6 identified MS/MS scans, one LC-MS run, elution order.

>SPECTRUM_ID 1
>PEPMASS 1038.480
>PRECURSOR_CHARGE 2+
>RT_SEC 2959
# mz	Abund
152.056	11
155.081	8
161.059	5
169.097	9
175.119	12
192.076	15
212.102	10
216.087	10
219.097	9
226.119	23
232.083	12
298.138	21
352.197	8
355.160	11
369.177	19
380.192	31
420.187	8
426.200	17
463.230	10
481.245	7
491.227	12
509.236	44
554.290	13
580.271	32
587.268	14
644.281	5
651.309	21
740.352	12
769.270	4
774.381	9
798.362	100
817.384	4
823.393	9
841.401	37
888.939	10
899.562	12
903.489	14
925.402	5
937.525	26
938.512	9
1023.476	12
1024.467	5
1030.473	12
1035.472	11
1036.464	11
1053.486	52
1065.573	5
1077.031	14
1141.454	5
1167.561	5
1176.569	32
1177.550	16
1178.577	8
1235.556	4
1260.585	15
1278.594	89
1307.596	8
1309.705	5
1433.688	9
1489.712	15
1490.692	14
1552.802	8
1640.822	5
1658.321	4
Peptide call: KPAAGEGETPDPQPGGPAEAAE, strong
Labelled peaks: 155.08 is internal-PG, 169.10 is internal-PA, 212.10 is internal-PGG, 219.10 is y2, 226.12 is internal-PQ, 298.14 is internal-PAE, 355.16 is internal-GPAE, 369.18 is internal-PAEA, 380.19 is internal-PQPG, 426.20 is internal-PAAGE, 509.24 is internal-PGGPAE, 554.29 is b6, 587.27 is y6, 644.28 is y7, 740.35 is b8, 798.36 is y9, 823.39 is b9-H2O, 841.40 is b9, 1023.48 is y11, 1035.47 is b11-H2O, 1036.46 is b11-NH3, 1053.49 is b11, 1235.56 is y13, 1260.59 is b13-H2O, 1278.59 is b13, 1489.71 is b16

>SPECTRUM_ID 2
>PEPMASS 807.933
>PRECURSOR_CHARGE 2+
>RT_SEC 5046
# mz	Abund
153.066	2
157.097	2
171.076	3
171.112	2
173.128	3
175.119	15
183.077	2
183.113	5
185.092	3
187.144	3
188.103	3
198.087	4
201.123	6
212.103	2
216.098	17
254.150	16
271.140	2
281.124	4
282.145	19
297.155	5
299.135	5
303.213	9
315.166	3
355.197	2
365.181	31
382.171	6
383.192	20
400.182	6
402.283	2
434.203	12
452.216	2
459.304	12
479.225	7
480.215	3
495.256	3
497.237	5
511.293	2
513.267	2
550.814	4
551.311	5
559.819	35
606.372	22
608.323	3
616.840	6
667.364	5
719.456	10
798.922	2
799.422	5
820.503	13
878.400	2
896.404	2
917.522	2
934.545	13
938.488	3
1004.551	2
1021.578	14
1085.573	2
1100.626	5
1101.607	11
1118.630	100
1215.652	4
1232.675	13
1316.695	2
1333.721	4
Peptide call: (-17.03)-QAVTNPSNTIFGVKR, very strong
Labelled peaks: 157.10 is internal-GV, 171.11 is internal-AV, 173.13 is internal-VT-CO, 175.12 is y1, 183.08 is b2, 183.11 is internal-VT-H2O, 185.09 is internal-PS, 188.10 is internal-TN-CO, 198.09 is internal-TN-H2O, 201.12 is internal-VT, 212.10 is internal-NP, 216.10 is internal-TN, 254.15 is a3, 281.12 is internal-NPS-H2O, 282.15 is b3, 297.16 is internal-VTN-H2O, 299.14 is internal-NPS, 303.21 is y2, 315.17 is internal-VTN, 355.20 is a4, 365.18 is b4-H2O, 383.19 is b4, 400.18 is internal-TNPS, 402.28 is y3, 459.30 is y4, 479.23 is b5-H2O, 497.24 is b5, 511.29 is y9²⁺, 513.27 is internal-PSNTI, 550.81 is y10-H2O²⁺, 551.31 is y10-NH3²⁺, 559.82 is y10²⁺, 606.37 is y5, 608.32 is y11-NH3²⁺, 616.84 is y11²⁺, 667.36 is y12²⁺, 719.46 is y6, 798.92 is precursor-H2O²⁺, 799.42 is precursor-NH3²⁺, 820.50 is y7, 878.40 is b9-H2O, 896.40 is b9, 917.52 is y8-NH3, 934.55 is y8, 1004.55 is y9-NH3, 1021.58 is y9, 1100.63 is y10-H2O, 1101.61 is y10-NH3, 1118.63 is y10, 1215.65 is y11-NH3, 1232.68 is y11, 1316.70 is y12-NH3, 1333.72 is y12

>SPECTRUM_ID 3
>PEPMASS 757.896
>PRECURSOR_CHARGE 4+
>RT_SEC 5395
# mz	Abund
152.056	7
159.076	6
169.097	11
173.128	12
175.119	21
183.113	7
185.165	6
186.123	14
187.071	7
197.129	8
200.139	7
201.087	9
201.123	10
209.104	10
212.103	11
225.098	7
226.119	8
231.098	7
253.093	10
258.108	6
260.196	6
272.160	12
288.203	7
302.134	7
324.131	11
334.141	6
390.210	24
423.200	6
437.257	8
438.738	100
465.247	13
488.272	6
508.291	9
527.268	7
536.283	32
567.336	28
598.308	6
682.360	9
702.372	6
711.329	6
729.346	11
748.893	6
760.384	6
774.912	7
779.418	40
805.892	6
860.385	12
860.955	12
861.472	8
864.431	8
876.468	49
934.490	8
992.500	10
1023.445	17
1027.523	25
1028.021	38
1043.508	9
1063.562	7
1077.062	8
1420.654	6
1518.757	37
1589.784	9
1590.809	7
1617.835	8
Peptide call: IVDHAPETGAYVRPTLFADVPPDHALAR, strong
Labelled peaks: 159.08 is internal-TG, 169.10 is internal-AP, 175.12 is y1, 185.17 is a2, 187.07 is internal-AD, 197.13 is internal-VP, 209.10 is internal-HA, 225.10 is internal-DH-CO, 231.10 is internal-ET, 253.09 is internal-DH, 324.13 is internal-DHA, 334.14 is internal-FAD, 390.21 is y7²⁺, 423.20 is internal-VDHA, 438.74 is y8²⁺, 465.25 is b4, 488.27 is y9²⁺, 508.29 is a5, 536.28 is b5, 567.34 is y5, 682.36 is y6, 702.37 is y13-H2O²⁺, 779.42 is y7, 860.96 is b16²⁺, 876.47 is y8, 934.49 is b17²⁺, 1027.52 is b19²⁺, 1028.02 is b19²⁺ isotope, 1077.06 is b20²⁺

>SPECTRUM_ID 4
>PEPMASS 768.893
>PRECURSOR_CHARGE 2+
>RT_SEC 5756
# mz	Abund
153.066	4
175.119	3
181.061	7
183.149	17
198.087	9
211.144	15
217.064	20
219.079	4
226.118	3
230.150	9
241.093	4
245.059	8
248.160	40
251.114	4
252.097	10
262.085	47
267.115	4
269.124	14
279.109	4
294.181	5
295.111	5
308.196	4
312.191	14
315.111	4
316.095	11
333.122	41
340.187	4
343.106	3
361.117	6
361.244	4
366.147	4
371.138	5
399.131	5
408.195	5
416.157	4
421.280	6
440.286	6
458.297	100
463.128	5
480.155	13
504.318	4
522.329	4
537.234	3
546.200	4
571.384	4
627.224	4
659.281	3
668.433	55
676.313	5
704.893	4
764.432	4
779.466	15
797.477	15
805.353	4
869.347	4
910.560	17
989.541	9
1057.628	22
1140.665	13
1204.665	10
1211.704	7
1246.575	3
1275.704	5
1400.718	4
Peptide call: M(+15.99)NAM(+15.99)FLEPLPITK, very strong
Labelled peaks: 183.15 is internal-PL-CO, 198.09 is b2-CH4SO, 211.14 is internal-PL, 219.08 is internal-AM(+15.99), 230.15 is y2-H2O, 245.06 is b2-NH3, 248.16 is y2, 262.09 is b2, 267.12 is internal-M(+15.99)F-CO, 269.12 is b3-CH4SO, 294.18 is internal-PIT-H2O, 295.11 is internal-M(+15.99)F, 308.20 is internal-PLP, 312.19 is internal-PIT, 315.11 is b3-H2O, 316.10 is b3-NH3, 333.12 is b3, 340.19 is internal-LEP, 361.24 is y3, 366.15 is internal-AM(+15.99)F, 408.20 is internal-M(+15.99)FL, 416.16 is b4-CH4SO, 421.28 is internal-PLPI, 440.29 is y4-H2O, 458.30 is y4, 463.13 is b4-NH3, 480.16 is b4, 522.33 is internal-PLPIT, 537.23 is internal-M(+15.99)FLE, 571.38 is y5, 627.22 is b5, 668.43 is y6, 676.31 is b6-CH4SO, 779.47 is y7-H2O, 797.48 is y7, 805.35 is b7-CH4SO, 869.35 is b7, 910.56 is y8, 1057.63 is y9, 1140.67 is y10-CH4SO, 1204.67 is y10, 1211.70 is y11-CH4SO, 1275.70 is y11

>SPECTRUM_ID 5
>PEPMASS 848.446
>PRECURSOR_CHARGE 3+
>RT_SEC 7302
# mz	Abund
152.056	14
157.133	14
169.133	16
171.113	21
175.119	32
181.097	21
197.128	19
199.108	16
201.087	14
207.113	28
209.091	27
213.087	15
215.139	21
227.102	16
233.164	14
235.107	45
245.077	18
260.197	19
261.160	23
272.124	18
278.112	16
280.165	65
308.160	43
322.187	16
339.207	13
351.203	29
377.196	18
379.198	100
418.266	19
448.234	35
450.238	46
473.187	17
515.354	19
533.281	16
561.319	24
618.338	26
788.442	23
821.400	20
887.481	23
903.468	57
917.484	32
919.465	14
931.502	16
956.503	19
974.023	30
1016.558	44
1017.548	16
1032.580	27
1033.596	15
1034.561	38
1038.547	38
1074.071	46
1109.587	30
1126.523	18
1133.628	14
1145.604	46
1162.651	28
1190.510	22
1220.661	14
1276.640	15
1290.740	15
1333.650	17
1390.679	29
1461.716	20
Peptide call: EPVAAEIDDELAKKFGAEDLAALK, very strong
Labelled peaks: 199.11 is a2, 209.09 is b2-H2O, 227.10 is b2, 260.20 is y2, 272.12 is internal-AAE, 308.16 is b3-H2O, 379.20 is b4-H2O, 450.24 is b5-H2O, 473.19 is internal-EIDD, 515.35 is y5, 887.48 is y9, 917.48 is y17²⁺, 974.02 is y18²⁺, 1016.56 is y10-H2O, 1034.56 is y10, 1038.55 is y19²⁺, 1074.07 is y20²⁺, 1109.59 is y21²⁺, 1145.60 is y11-NH3, 1162.65 is y11, 1290.74 is y12

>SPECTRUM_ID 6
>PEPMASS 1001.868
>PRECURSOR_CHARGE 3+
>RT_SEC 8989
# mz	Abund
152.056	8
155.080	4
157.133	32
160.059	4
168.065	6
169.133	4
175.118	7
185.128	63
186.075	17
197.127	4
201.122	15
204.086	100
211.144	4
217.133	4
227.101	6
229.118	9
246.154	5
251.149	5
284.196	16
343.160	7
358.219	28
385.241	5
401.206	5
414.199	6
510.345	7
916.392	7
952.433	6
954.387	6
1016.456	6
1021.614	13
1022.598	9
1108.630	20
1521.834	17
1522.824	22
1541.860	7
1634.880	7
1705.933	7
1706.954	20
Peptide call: ALVESGADDIEVVAINDLASPETLAHLLK, strong
Labelled peaks: 157.13 is a2, 185.13 is b2, 284.20 is b3, 343.16 is internal-IND, 414.20 is internal-AIND, 510.35 is y4, 1021.61 is y9, 1108.63 is y10, 1521.83 is y14, 1522.82 is y14 isotope, 1634.88 is y15, 1705.93 is y16

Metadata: Organisms in this study: Alteromonas macleodii and Ruegeria pomeroyi DSS-3. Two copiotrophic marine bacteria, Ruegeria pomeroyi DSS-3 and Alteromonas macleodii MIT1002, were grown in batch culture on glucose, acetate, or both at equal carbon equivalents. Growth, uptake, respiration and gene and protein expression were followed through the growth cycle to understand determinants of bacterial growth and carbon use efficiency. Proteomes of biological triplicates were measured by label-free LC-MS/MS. Experimental condition: strain: DSS-3; material: cells; medium: glucose + acetate. Protease: trypsin. Analysis was carried out on Orbitrap Fusion.